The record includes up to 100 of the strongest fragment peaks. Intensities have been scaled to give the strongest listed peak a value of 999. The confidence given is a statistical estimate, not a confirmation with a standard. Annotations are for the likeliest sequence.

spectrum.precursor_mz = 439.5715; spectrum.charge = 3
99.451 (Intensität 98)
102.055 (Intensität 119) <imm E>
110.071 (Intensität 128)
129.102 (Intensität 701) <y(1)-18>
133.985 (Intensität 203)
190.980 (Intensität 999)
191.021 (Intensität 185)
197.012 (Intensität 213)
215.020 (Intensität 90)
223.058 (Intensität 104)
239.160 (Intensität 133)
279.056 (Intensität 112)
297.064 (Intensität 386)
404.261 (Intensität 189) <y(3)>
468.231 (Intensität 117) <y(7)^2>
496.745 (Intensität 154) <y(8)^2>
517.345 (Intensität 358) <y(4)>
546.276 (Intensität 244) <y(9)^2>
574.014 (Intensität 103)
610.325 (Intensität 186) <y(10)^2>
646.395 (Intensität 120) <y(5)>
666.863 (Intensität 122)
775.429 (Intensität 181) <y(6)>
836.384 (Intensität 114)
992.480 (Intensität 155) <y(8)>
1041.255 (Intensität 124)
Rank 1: PKVGC[Carbamidomethyl]EEITRK
Conf.: almost certain, 99%
Modifications: carbamidomethylation on C5
Formula: C55H97N17O18S
Calculated monoisotopic mass: 1315.6918 Da
Precursor error: +0.6 ppm
Cleavages seen: 8 of 10
Observed mass: 1315.693 Da

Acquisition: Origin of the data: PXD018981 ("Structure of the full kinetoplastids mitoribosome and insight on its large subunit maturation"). Species in the dataset: Leishmania tarentolae and Trypanosoma cruzi cruzi. MS instrument: Q Exactive.